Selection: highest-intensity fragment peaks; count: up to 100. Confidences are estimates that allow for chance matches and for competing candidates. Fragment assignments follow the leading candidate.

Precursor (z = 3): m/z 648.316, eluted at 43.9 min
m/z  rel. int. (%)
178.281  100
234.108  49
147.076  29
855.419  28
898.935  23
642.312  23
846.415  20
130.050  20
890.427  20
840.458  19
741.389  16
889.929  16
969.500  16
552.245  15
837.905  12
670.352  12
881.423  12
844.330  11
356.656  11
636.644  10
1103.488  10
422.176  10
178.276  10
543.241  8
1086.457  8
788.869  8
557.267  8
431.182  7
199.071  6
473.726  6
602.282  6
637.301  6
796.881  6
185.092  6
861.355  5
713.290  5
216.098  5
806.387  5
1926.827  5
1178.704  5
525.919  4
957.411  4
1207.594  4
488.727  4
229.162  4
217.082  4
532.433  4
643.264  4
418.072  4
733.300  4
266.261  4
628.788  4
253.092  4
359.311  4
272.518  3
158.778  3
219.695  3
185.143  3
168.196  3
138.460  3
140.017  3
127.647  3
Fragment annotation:
| m/z | ion |
|---|---|
| 130.050 | y1-NH3 |
| 147.076 | y1 |
| 216.098 | y2-H2O |
| 217.082 | y2-NH3 |
| 234.108 | y2 |
| 253.092 | int HD |
| 356.656 | b6-H2O 2+ |
| 422.176 | b7-H2O 2+ |
| 431.182 | b7 2+ |
| 543.241 | b9-H2O 2+ |
| 552.245 | b9 2+ |
| 557.267 | y5 |
| 628.788 | b11-NH3 2+ |
| 637.301 | b11 2+ |
| 642.312 | precursor-H2O 3+ |
| 670.352 | y6 |
| 713.290 | b6-NH3 |
| 741.389 | y7 |
| 796.881 | b14-H2O 2+ |
| 840.458 | y8 |
| 844.330 | b7-NH3 |
| 846.415 | b15-H2O 2+ |
| 855.419 | b15 2+ |
| 861.355 | b7 |
| 889.929 | b16-H2O 2+ |
| 890.427 | b16-NH3 2+ |
| 898.935 | b16 2+ |
| 957.411 | b8-NH3 |
| 969.500 | y9 |
| 1086.457 | b9-NH3 |
| 1103.488 | b9 |
Candidate: QTTFHDMIEVALHSVSQ
Confidence: 0.99
Formula: C84H131N23O28S; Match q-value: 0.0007; Source protein: Purine nucleoside phosphorylase DeoD-type (deoD, O34925); Location: 217-233

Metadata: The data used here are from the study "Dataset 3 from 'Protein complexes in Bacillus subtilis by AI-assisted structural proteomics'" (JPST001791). Material from Bacillus subtilis subsp. subtilis str. 168 was analysed. The sample: strain: 168; material: cells, soluble proteome; treatment: in-cell crosslinking with DSSO; extract: crosslinked peptides enriched by cation exchange and size exclusion chromatography. Cleaved with trypsin. Instrument of acquisition: Orbitrap Fusion Lumos.